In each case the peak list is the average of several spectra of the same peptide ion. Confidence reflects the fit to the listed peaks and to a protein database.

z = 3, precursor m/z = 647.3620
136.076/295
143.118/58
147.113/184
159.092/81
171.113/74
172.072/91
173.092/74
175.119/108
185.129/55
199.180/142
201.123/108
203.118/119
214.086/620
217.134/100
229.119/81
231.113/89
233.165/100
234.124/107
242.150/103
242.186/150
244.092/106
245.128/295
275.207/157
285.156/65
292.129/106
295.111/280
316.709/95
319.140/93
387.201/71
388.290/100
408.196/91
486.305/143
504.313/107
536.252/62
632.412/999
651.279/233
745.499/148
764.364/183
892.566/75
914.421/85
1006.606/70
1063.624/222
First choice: FM(ox)LQDLLGNFIPFLKK [high]
Molecular formula: C94H146N20O22S | Calculated monoisotopic mass: 1939.0641 Da | Share of listed intensity explained: 68% | Bond coverage: 13 of 15 | Residues whose order the peaks leave open: F1-M2, P12-F13
Fragment assignments:
143.118: internal LG-CO
147.113: y1
171.113: internal LG
172.072: internal GN
201.123: internal DL-CO
217.134: internal PF-CO
229.119: internal DL
231.113: b2-CH4SO
242.150: internal LQ
242.186: internal LK
244.092: internal QD
245.128: internal PF
275.207: y2
285.156: internal LGN
295.111: b2
316.709: y5^2
319.140: internal GNF
388.290: y3
408.196: b3
486.305: internal PFLK
536.252: b4
632.412: y5
651.279: b5
745.499: y6
764.364: b6
892.566: y7
1006.606: y8
1063.624: y9

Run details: The sample under study is from Escherichia coli. Precursor fragmentation: HCD.